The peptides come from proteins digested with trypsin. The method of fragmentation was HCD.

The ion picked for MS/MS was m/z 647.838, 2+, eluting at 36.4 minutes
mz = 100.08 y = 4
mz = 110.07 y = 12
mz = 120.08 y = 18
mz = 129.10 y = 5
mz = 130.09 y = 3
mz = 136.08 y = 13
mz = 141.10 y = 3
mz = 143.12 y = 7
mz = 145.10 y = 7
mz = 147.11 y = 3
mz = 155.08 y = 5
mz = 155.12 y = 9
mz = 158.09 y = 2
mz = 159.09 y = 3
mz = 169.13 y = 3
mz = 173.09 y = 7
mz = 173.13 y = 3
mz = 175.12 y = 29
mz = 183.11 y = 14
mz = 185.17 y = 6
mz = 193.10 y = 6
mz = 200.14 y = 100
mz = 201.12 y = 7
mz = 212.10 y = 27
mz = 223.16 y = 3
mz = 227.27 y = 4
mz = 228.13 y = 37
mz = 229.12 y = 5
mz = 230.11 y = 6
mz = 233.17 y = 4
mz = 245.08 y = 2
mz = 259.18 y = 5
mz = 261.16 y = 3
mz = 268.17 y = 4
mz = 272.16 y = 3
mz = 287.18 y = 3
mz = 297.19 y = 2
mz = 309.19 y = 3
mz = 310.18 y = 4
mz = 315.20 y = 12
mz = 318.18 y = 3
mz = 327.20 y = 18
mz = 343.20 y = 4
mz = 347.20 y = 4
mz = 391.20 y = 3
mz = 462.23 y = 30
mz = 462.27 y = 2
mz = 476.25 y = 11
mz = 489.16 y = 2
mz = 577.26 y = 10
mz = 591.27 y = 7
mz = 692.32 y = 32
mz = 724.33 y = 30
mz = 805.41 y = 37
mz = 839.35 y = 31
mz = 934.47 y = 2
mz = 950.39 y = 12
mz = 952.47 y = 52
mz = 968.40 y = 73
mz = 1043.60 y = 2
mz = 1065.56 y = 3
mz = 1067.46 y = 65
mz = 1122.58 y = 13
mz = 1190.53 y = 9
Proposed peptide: ATGLFLTDETAR
Conf.: toss-up
Runners-up: ATGIFLTDETAR [toss-up]
Mass alone cannot separate the I and L versions.
Neutral mass: 1293.661 Da
Interpreted peaks (first sequence):
120.08	imm. F
145.10	a2
155.08	b2-H2O
158.09	y1-NH3
173.09	b2
175.12	y1
212.10	b3-H2O
230.11	b3
272.16	int TGL
315.20	a4
318.18	int GLF
343.20	b4
347.20	y3
476.25	y4
591.27	y5
692.32	y6
805.41	y7
934.47	y8-H2O
952.47	y8
1065.56	y9
1122.58	y10